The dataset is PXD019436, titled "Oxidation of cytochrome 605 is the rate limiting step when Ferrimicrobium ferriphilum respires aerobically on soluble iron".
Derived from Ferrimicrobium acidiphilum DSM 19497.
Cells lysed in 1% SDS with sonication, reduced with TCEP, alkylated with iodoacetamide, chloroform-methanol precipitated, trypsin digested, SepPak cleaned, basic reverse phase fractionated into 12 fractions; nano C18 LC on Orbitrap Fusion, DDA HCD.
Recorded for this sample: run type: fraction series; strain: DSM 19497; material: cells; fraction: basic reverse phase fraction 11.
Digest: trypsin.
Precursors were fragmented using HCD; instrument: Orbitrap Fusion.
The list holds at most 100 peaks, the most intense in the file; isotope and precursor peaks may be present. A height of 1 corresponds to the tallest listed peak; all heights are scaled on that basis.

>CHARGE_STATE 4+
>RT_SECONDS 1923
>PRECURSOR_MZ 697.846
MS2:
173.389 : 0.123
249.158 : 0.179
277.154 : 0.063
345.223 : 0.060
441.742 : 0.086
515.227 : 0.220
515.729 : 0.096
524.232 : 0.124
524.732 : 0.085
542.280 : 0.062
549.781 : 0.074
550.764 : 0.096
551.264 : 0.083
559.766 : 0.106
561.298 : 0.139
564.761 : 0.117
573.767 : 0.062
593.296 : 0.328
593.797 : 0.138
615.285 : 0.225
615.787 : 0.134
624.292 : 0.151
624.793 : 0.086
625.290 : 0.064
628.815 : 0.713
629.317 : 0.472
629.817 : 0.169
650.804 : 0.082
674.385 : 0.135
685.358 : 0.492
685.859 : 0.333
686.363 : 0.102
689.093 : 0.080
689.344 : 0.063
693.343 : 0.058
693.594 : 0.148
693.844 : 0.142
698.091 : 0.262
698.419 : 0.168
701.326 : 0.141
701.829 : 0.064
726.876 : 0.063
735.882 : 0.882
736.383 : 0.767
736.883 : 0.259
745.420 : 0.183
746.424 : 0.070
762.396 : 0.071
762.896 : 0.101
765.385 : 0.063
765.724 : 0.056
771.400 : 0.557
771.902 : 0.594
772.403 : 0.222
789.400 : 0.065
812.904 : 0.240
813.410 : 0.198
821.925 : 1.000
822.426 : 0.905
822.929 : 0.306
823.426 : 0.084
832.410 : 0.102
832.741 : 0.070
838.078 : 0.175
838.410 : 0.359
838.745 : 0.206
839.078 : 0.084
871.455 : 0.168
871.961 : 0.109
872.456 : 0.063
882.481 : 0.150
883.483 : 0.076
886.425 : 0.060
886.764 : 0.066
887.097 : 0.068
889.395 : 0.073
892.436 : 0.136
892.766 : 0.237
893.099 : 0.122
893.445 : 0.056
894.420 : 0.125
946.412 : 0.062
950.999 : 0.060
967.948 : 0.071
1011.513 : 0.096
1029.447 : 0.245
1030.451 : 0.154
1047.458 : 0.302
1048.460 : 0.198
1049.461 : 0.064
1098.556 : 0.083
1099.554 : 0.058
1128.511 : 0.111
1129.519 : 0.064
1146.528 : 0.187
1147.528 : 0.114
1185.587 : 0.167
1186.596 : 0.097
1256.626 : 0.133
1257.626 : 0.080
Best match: LYM[Oxidation]AHQEGTVTATLASSEHAISEAVR
Confidence in the match: 99%
Calculated mass: 2787.3498 Da
Explained intensity: 88%
Backbone bonds with an ion: 19 of 25
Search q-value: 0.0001
Order taken from the database: M3-A4, H5-E7, S22-E23, A24-R26
Matched peaks:
- y3, 345.22
- y5, 561.30
- y6, 674.39
- y7, 745.42
- y8, 882.48
- y8++, 441.74
- y9, 1011.51
- y10, 1098.56
- y10++, 549.78
- y11, 1185.59
- y11++, 593.30
- y12, 1256.63
- y12++, 628.82
- y13++, 685.36
- y14++, 735.88
- y15++, 771.40
- y16++, 821.93
- y17++, 871.46
- y22+++, 765.39
- y24+++, 838.08
- y25+++, 892.44
- b2, 277.15
- b7, 889.40
- b8, 946.41
- b9, 1047.46
- b9++, 524.23
- b10, 1146.53
- b10++, 573.77
- b11++, 624.29
- y14-H2O++, 726.88
- y15-H2O++, 762.40
- y15-NH3++, 762.90
- b9-H2O, 1029.45
- b9-H2O++, 515.23
- b10-H2O, 1128.51
- b10-H2O++, 564.76
- b11-H2O++, 615.29
- b12-H2O++, 650.80
- b13-H2O++, 701.33
- a2, 249.16
- precursor-H2O++++, 693.34
- precursor-NH3++++, 693.59
- b9-H2O++ M+1, 515.73
- b9++ M+1, 524.73
- y11++ M+1, 593.80
- b11-H2O++ M+1, 615.79
- b11++ M+1, 624.79
- b11++ M+2, 625.29
- y12++ M+1, 629.32
- y12++ M+2, 629.82
- y13++ M+1, 685.86
- y13++ M+2, 686.36
- precursor-NH3++++ M+1, 693.84
- b13-H2O++ M+1, 701.83
- y14++ M+1, 736.38
- y14++ M+2, 736.88
- y7 M+1, 746.42
- y22+++ M+1, 765.72
- y15++ M+1, 771.90
- y15++ M+2, 772.40
- y16++ M+1, 822.43
- y16++ M+2, 822.93
- y16++ M+3, 823.43
- y24+++ M+1, 838.41
- y24+++ M+2, 838.75
- y24+++ M+3, 839.08
- y17++ M+1, 871.96
- y17++ M+2, 872.46
- y8 M+1, 883.48
- y25+++ M+1, 892.77
- y25+++ M+2, 893.10
- b9-H2O M+1, 1030.45
- b9 M+1, 1048.46
- b9 M+2, 1049.46
- y10 M+1, 1099.55
- b10-H2O M+1, 1129.52
- b10 M+1, 1147.53
- y11 M+1, 1186.60
- y12 M+1, 1257.63